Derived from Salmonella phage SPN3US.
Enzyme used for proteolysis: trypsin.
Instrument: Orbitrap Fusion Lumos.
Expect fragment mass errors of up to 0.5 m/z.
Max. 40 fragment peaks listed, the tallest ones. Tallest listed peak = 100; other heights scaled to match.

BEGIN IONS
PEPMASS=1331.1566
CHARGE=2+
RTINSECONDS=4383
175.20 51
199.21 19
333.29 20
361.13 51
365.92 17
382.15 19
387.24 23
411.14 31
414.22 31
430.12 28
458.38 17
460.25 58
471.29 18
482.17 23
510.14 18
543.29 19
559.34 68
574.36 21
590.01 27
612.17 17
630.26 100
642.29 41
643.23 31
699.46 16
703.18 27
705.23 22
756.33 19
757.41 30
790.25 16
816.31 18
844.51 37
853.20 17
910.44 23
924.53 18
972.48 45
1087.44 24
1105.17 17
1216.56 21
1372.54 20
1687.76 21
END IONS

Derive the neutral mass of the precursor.
2660.299 Da, obtained as 2 × (m/z − 1.00728).

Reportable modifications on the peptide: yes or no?
Yes, oxidation on M5.

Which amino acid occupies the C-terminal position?
It is arginine (R).

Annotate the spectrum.
175.20 -> y1; 361.13 -> y3; 460.25 -> y4; 559.34 -> y5; 630.26 -> y6; 844.51 -> y8; 972.48 -> y9; 1087.44 -> y10; 1216.56 -> y11; 1372.54 -> y13; 1687.76 -> y16; 574.36 -> b6; 816.31 -> b8; 612.17 -> y6-H2O

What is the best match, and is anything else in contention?
AAGQM[Oxidation]VNQGTPMSGVEDQTIAVVVSR
Reliability: secure, 99%

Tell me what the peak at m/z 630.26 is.
m/z 630.26 is due to y6, that is, the last 6 residues (AVVVSR), charge 1+.

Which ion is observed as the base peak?
The annotation at m/z 630.26 is y6, which stands for the last 6 residues (AVVVSR), charge 1+.

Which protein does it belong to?
Uncharacterized protein (SPN3US_0227, G5DEX0), residues 95 to 120.